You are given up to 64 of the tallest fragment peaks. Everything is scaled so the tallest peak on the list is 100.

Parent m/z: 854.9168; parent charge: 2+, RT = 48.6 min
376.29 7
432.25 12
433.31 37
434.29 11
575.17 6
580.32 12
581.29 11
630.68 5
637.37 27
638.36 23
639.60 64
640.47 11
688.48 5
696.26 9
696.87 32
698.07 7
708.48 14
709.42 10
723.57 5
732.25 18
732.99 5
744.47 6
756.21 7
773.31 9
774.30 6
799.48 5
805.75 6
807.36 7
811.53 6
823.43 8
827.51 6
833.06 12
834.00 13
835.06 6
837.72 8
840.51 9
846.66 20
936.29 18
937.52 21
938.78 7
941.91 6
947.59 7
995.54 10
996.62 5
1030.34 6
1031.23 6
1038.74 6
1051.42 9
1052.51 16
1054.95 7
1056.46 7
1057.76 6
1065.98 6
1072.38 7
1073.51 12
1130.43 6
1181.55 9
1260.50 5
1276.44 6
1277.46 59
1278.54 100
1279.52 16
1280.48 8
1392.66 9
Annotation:
639.60,y9²⁺
1277.46,y9
433.31,y2
637.37,y4
708.48,y5
432.25,b4
580.32,y3
434.29,y2 isotope
696.26,y10²⁺
773.31,b7
1051.42,y7
1072.38,b9
756.21,b7-NH3
376.29,y1
1276.44,b11
1260.50,y9-NH3
Sequence: VFANPEDC(nem)AGFGK(tmt) (confidence 99%)
Modifications: N-ethylmaleimide on C8 and a TMT 6/10/11-plex tag on K13
Elemental formula: C74[13C]4H114N17[15N]O23S
Explained intensity: 35%
Bonds covered: 9 of 12
Order not shown by the fragments: V1-A3, P5-E6

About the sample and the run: organism=Mus musculus. Peptides were produced with trypsin as the protease. Data were collected with CID fragmentation on LTQ Orbitrap Velos. MS2 resolution: low (0.5 m/z tolerance).